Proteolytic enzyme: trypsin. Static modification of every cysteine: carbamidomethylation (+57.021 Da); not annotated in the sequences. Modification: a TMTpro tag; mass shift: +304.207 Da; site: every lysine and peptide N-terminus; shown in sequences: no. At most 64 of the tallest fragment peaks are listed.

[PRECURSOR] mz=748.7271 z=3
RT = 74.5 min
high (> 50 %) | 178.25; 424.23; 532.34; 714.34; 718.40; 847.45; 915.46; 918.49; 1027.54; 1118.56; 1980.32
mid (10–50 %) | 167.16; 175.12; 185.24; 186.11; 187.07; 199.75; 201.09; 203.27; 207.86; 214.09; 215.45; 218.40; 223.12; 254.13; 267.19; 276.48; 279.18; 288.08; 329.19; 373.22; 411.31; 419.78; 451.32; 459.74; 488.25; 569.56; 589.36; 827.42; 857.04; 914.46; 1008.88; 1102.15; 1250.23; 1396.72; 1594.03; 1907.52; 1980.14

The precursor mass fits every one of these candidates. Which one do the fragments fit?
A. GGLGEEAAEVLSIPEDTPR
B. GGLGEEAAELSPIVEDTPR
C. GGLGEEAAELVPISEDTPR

Choice A (GGLGEEAAEVLSIPEDTPR). b and y ions that find a matching peak: 13 for A, 9 for B and 10 for C.

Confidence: high, 99%
Annotation: {"y1": 175.12, "y3": 373.22, "y4": 488.25, "b3": 532.34, "b4": 589.36, "y6": 714.34, "b5": 718.40, "y7": 827.42, "b6": 847.45, "y8": 914.46, "b7": 918.49, "y9": 1027.54, "b9": 1118.56}